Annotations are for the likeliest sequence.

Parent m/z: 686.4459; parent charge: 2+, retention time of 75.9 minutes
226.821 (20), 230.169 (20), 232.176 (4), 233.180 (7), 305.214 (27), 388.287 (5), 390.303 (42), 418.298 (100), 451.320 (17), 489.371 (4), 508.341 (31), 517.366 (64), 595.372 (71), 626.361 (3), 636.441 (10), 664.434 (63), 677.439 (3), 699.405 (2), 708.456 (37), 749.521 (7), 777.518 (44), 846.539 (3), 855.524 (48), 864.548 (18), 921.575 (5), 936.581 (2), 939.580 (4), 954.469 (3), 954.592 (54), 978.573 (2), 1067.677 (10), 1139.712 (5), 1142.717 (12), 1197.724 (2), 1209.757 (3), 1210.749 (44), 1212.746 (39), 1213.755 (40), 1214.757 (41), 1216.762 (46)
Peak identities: whole tag 305.214, a1 390.303, b1 418.298, y1 451.320, a2 489.371, y2 508.341, b2 517.366, y3 595.372, a3 636.441, b3 664.434, parent-H2O^2+ 677.439, y4 708.456, a4 749.521, b4 777.518, b5-H2O 846.539, y5 855.524, b5 864.548, b6 921.575, y6-H2O 936.581, y6 954.592
Best hit: [TMTpro]-IVFISGK[TMTpro] (almost certain)
Modifications: a TMTpro tag on the N-terminus and a TMTpro tag on K7
Formula: C53[13C]14H112N10[15N]4O15
Calculated mass: 1370.8783 Da
Error: -0.7 ppm
Bond coverage: 6 of 6
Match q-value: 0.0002
Source protein: AtoB protein (atoB, Q6MQQ6)
Protein positions: 4-10
Taxon: Bdellovibrio bacteriovorus
Order taken from the database: none

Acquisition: The sample was obtained from Bdellovibrio bacteriovorus HD100. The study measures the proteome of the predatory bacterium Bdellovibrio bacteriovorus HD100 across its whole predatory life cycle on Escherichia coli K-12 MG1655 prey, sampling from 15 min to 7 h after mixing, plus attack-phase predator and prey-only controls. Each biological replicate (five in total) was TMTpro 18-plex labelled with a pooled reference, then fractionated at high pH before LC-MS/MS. Proteolysis was carried out with trypsin. Analysis was carried out on Orbitrap Fusion Lumos.